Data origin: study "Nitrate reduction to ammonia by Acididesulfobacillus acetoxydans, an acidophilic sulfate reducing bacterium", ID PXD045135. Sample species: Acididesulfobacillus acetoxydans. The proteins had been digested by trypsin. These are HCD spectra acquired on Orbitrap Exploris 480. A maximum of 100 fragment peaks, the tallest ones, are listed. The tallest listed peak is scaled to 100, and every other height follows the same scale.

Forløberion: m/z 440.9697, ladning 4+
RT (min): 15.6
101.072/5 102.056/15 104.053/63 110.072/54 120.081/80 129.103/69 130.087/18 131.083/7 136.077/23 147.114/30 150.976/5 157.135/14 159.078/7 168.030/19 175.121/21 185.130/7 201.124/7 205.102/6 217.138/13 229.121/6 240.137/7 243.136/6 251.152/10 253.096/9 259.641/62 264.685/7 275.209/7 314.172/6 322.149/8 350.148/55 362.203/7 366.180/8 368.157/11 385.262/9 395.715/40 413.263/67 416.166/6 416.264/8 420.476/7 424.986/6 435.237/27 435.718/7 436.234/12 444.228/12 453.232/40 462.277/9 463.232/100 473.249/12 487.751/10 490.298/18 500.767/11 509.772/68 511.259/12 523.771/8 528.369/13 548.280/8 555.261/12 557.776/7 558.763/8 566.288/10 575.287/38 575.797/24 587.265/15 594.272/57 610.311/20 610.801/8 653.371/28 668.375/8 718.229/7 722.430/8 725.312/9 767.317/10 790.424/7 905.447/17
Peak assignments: 147.114 y1 | 275.209 y2 | 490.298 y4 | 653.371 y5 | 790.424 y6 | 395.715 y6(2+) | 905.447 y7 | 453.232 y7(2+) | 509.772 y8(2+) | 575.287 y9(2+) | 368.157 b3 | 129.103 y1-H2O | 130.087 y1-NH3 | 444.228 y7-H2O(2+) | 500.767 y8-H2O(2+) | 566.288 y9-H2O(2+) | 350.148 b3-H2O | 463.232 b4-H2O | 594.272 b5-H2O | 725.312 b6-H2O | 102.056 a1 | 201.124 int. LD-CO | 229.121 int. LD | 251.152 int. HL | 253.096 int. DH | 366.180 int. LDH | 101.072 Q immonium | 104.053 M immonium | 110.072 H immonium | 136.077 Y immonium
Putative IDs:
#1 ETHLMMLDHYSQKK (0.99)
Mods: none; Molecular formula: C76H121N21O23S2; Precursor mass error: +6.3 ppm; Cleavages seen: 9 of 13; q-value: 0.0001; Source protein: Aldehyde dehydrogenase B (DEACI_0771, A0A8S0WW96); Location: 464-477; Species: Acididesulfobacillus acetoxydans; Residues the ladder does not order: E1-H3, L4-M5, S11-Q12